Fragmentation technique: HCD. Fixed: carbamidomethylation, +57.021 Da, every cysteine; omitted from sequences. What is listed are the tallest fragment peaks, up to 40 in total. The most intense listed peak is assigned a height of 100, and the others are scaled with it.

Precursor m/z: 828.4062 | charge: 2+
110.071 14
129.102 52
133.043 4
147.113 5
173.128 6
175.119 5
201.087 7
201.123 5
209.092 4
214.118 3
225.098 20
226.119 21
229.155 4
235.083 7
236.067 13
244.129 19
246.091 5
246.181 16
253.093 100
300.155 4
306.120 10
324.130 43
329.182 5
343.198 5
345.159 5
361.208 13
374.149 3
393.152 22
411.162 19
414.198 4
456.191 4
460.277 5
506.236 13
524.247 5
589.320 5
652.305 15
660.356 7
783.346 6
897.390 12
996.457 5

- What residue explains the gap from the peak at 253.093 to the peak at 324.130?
  Subtraction gives 71.037, which matches the residue mass of alanine (A) (71.037).

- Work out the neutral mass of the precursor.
  1654.798 Da, the result of (m/z minus 1.00728) times 2.

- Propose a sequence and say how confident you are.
  1. DHASIQMNVAEVDKV: 99%

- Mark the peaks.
  Imm-H 110.071 | internal SI-28 173.128 | internal AE 201.087 | internal SI 201.123 | internal NV 214.118 | a2 225.098 | y2-17 229.155 | b2-18 235.083 | internal DK 244.129 | internal MN 246.091 | y2 246.181 | b2 253.093 | internal VAE 300.155 | b3-18 306.120 | b3 324.130 | internal SIQ 329.182 | y3-18 343.198 | internal MNV 345.159 | y3 361.208 | internal QMN 374.149 | b4-18 393.152 | b4 411.162 | internal NVAE 414.198 | y4 460.277 | b5-18 506.236 | b5 524.247 | y5 589.320 | b6 652.305 | y6 660.356 | b7 783.346 | b8 897.390 | b9 996.457

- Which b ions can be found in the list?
  b2, b3, b4, b5, b6, b7, b8 and b9.

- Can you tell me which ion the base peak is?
  Ion: b2. m/z: 253.093. Corresponds to the first 2 residues (DH), charge 1+.